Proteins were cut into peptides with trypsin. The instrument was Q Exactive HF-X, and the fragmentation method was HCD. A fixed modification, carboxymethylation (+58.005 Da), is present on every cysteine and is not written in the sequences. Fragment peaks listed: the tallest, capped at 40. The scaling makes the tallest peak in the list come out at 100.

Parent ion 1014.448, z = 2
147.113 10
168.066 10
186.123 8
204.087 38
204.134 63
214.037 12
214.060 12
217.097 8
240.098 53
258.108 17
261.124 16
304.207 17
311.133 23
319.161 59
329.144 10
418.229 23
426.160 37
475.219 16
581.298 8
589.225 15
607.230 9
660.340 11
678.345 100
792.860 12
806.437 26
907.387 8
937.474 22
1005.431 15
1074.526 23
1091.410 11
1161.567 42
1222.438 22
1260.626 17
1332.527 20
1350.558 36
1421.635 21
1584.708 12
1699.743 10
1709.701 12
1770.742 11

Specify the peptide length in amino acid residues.
17 residues.

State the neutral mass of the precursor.
The expression (m/z − 1.00728) × 2 evaluates to 2026.881 Da.

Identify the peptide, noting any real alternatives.
EQADYCVSHMKPYVDGK
Match confidence: 99%

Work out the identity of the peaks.
y1 (147.113), y2-H2O (186.123), y2 (204.134), b2-H2O (240.098), b2 (258.108), int. PY (261.124), b3-H2O (311.133), y3 (319.161), b3 (329.144), y4 (418.229), b4-H2O (426.160), int. PYVD (475.219), y5 (581.298), b5-H2O (589.225), b5 (607.230), y6-H2O (660.340), y6 (678.345), y13^2+ (792.860), y7 (806.437), y8 (937.474), precursor-H2O^2+ (1005.431), y9 (1074.526), b9 (1091.410), y10 (1161.567), b10 (1222.438), y11 (1260.626), b11-H2O (1332.527), b11 (1350.558), y12 (1421.635), y13 (1584.708), y14 (1699.743), b14 (1709.701)

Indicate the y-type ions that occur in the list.
y1, y2, y3, y4, y5, y6, y7, y8, y9, y10, y11, y12, y13 and y14.

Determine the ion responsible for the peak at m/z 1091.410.
The signal at m/z 1091.410 is annotated b9: the first 9 residues (EQADYCVSH), charge 1+.

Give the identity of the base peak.
m/z 678.345: y6, the last 6 residues (PYVDGK), charge 1+.

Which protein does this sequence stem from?
Spectrin alpha chain, non-erythrocytic 1 (Sptan1, P16546, Mus musculus), residues 2436 to 2452; the same sequence is also encoded elsewhere (other genes: 1).